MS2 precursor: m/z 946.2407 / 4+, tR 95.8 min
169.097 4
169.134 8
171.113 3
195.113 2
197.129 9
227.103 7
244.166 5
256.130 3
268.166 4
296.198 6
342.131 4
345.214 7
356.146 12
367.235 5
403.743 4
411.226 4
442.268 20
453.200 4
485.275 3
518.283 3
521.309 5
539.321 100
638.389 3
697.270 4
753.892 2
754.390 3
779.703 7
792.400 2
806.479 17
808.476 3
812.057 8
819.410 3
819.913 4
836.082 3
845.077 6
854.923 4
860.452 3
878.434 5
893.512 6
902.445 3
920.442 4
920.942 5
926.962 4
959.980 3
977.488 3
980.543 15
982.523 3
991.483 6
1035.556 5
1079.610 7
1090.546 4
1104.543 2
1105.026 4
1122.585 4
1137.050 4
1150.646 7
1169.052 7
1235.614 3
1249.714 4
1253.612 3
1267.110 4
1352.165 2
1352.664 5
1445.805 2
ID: KLQDVFEM[+15.9949]RFAKMPDEPEEPVVAVSSPAVPPPTK (prob. 80%); alternatively KLQDVFEMRFAKM[+15.9949]PDEPEEPVVAVSSPAVPPPTK (prob. 15%)
Positional isomers that this scan does not fully resolve.
Source protein: Bromodomain-containing protein 4 (BRD4, O60885) | Organism: Homo sapiens
Fragment assignments under the best match: internal-PA 169.097; internal-PV-CO 169.134; internal-VA 171.113; internal-PP 195.113; internal-PV 197.129; internal-EP 227.103; internal-SPA 256.130; internal-PAV 268.166; internal-PVV 296.198; internal-PDE 342.131; y3+ 345.214; internal-EPE 356.146; internal-PVVA 367.235; y8++ 403.743; y4+ 442.268; internal-PEEP 453.200; b4+ 485.275; y5-H2O+ 521.309; y5+ 539.321; y6+ 638.389; internal-PDEPEE 697.270; b19+++ 779.703; y8+ 806.479; b20+++ 812.057; b21+++ 845.077; b7+ 860.452; y9+ 893.512; b15++ 926.962; y10+ 980.543; b16++ 991.483; y11+ 1079.610; y12+ 1150.646; b19++ 1169.052; y13+ 1249.714; b21++ 1267.110; b23++ 1352.165; b23++ 13C 1352.664

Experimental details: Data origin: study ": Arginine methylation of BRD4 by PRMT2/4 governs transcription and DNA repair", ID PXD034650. The origin of the sample is Homo sapiens. Sample conditions: strain: HEK293T; material: Myc-BRD4 immunoprecipitate gel band; genotype: overexpression of Myc-BRD4. enzyme=trypsin. Spectra were recorded on Orbitrap Fusion Lumos using HCD fragmentation.